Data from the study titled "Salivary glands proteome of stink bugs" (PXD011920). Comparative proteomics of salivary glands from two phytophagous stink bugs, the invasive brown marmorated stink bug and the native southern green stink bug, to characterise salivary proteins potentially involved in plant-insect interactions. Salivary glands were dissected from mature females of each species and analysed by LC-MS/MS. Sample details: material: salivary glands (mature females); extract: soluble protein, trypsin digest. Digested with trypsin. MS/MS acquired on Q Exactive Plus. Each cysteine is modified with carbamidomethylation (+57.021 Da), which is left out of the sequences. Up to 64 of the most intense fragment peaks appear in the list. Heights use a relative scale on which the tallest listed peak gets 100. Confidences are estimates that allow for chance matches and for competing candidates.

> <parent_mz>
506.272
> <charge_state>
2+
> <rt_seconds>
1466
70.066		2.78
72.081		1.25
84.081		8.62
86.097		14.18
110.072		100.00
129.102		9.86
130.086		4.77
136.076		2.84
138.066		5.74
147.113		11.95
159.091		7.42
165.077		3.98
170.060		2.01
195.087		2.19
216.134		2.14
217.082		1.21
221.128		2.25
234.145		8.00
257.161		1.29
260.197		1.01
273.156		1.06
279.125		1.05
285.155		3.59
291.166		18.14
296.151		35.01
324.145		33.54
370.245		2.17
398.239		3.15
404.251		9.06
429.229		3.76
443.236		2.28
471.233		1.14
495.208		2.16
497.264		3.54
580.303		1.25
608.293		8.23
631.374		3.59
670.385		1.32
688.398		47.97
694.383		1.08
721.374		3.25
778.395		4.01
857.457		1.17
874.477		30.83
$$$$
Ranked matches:
1. HWGGGLLGSK 0.99
PTMs: none
Formula: C46H70N14O12
Precursor neutral mass: 1010.529 Da
Order not shown by the fragments: none
Marked peaks:
110.072,imm. H
688.398,y8
296.151,a2
324.145,b2
874.477,y9
291.166,y3
86.097,imm. L/I
147.113,y1
129.102,y1-H2O
404.251,y4
84.081,imm. K-NH3
608.293,b6
234.145,y2
159.091,imm. W
130.086,y1-NH3
778.395,b8
429.229,y9-NH3++
285.155,int. GGGL
631.374,y7
497.264,parent-H2O++
721.374,b7
495.208,b5
216.134,y2-H2O
670.385,y8-H2O
580.303,a6
857.457,y9-NH3
273.156,y3-H2O